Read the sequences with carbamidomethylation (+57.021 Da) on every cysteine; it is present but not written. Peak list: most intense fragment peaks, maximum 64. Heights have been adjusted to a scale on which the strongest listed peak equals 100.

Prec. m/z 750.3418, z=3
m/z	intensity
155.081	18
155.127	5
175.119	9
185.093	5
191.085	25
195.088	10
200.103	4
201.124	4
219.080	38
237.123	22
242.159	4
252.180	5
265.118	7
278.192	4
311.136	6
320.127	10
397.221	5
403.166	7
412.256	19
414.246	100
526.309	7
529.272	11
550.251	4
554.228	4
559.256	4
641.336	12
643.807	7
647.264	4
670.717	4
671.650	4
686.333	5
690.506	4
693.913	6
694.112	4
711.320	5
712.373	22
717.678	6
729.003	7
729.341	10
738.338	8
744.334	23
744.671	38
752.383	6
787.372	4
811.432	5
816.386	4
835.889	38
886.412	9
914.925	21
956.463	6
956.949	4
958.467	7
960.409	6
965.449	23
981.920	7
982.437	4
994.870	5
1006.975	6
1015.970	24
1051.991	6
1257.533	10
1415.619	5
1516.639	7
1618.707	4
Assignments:
- b2-CH4SO, 155.08
- y1, 175.12
- a2, 191.09
- b2, 219.08
- b3, 320.13
- y4-NH3, 397.22
- b4-H2O, 403.17
- y4, 414.25
- y5, 529.27
- y13²⁺, 643.81
- parent-CH4SO³⁺, 729.00
- parent-CH4SO³⁺+i, 729.34
- parent-H2O³⁺, 744.33
- parent-NH3³⁺, 744.67
- y8, 816.39
- y17²⁺, 835.89
- y18²⁺, 886.41
- y19²⁺, 914.93
- y10, 958.47
- y20²⁺, 965.45
- y21-H2O²⁺, 1006.98
- y21²⁺, 1015.97
- b15-H2O, 1415.62
Peptide candidates:
* M(+15.99)ATTGTPTADRGDAAATDDPAAR - secure
PTMs: oxidation on M1; Molecular formula: C88H145N29O38S; Monoisotopic mass: 2248.0026 Da; Intensity explained: 62%; Backbone bonds with an ion: 11 of 22; From protein: Dipeptidyl peptidase 9 (DPP9, Q86TI2); Protein's organism: Homo sapiens; Measured neutral mass: 2248.004 Da

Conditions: The sample comes from Homo sapiens. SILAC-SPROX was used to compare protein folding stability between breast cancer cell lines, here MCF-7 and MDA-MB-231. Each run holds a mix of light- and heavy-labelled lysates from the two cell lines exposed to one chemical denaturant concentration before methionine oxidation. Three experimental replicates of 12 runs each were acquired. The sample: method: SILAC-SPROX, Q Exactive; silac mixed cell lines: MCF-7 and MDA-MB-231. The sample was digested using trypsin. Fragmentation mode: HCD.